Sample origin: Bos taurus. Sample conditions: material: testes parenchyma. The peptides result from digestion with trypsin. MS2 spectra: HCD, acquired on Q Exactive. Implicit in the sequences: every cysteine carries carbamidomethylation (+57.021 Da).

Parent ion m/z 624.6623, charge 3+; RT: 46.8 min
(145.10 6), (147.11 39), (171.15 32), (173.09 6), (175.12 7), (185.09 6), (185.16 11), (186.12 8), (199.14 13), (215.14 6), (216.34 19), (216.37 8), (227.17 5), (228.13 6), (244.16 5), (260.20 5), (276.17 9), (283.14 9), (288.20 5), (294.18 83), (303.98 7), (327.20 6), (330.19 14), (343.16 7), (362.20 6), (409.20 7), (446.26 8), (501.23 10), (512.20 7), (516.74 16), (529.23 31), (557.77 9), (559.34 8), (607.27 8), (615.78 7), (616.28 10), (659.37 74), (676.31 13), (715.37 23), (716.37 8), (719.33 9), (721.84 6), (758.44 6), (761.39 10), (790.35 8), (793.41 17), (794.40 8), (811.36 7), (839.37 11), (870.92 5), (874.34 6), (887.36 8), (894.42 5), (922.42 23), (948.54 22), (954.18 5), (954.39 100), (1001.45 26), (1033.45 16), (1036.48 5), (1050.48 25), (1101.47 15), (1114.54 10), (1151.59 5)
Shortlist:
1) ATSGTKEDPNLVPSITNK [90%]
Modified residues: none
Molecular formula: C79H134N22O30
Monoisotopic mass: 1870.9636 Da
Error: +0.8 ppm
Backbone bonds with an ion: 7 of 17
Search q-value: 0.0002
Protein: Cytochrome c oxidase subunit 5B, mitochondrial (COX5B, P00428)
Protein positions: 69-86
Organism: Bos taurus
Measured neutral mass: 1870.965 Da
Peak assignments:
147.11 → y1
362.20 → y3
659.37 → y6
330.19 → y6++
758.44 → y7
173.09 → b2
790.35 → b8
1001.45 → b10
501.23 → b10++
1114.54 → b11
557.77 → b11++
145.10 → a2
327.20 → int(NLV)